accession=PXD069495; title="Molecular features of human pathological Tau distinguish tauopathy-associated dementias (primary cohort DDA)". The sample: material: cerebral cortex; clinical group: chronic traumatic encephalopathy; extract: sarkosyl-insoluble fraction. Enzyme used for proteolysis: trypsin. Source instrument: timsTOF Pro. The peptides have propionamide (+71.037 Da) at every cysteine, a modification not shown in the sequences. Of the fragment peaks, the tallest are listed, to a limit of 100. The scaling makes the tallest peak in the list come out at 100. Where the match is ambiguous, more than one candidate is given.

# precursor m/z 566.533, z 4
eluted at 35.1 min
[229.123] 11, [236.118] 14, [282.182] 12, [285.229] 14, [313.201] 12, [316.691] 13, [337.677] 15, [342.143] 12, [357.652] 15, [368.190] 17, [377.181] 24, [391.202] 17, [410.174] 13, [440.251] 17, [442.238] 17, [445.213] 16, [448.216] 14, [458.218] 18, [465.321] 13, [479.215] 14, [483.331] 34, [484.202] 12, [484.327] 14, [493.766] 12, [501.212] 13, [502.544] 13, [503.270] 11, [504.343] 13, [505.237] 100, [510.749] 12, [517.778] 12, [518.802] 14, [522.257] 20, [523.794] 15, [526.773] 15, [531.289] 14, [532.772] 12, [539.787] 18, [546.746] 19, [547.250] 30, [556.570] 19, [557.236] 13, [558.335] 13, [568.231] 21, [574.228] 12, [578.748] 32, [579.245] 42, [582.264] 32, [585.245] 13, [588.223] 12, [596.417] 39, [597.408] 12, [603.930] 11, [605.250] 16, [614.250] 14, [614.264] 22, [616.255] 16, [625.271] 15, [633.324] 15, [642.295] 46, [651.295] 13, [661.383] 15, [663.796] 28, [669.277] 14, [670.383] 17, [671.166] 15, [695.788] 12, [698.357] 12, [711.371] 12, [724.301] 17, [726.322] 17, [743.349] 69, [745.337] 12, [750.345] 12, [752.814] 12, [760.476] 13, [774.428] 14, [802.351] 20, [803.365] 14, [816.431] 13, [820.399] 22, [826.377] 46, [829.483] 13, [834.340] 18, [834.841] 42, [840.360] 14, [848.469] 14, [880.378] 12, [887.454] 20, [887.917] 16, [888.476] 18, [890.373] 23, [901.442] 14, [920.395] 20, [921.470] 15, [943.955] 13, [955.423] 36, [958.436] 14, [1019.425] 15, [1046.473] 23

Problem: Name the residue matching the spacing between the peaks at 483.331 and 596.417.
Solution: Gap 113.086: leucine or isoleucine (L/I), residue mass 113.084.

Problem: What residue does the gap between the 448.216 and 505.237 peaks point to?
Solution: That is a gap of 57.021, so it matches glycine (G) (residue mass 57.021).

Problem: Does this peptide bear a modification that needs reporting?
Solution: Yes, the peptide bears oxidation on M13.

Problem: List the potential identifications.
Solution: KAIIGLYNYAHEM(+15.99)THGASDR (confidence 0.99)

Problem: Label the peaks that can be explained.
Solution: a3 285.229; y3 377.181; internal LYN 391.202; y4 448.216; b5-H2O 465.321; b5 483.331; y9-H2O^2 501.212; y5 505.237; b9^2 518.802; y10-CH4SO^2 546.746; y14^3 556.570; y10^2 578.748; y10^2 M+1 579.245; y11-CH4SO^2 582.264; b6 596.417; y11-H2O^2 605.250; y11^2 614.264; y6-NH3 625.271; y6 642.295; y12-CH4SO^2 663.796; y12^2 695.788; y7-NH3 726.322; y7 743.349; y13^2 752.814; y14-CH4SO^2 802.351; y8-CH4SO 826.377; y14^2 834.340; y8 890.373; b17^2 943.955; y9-CH4SO 955.423; y9 1019.425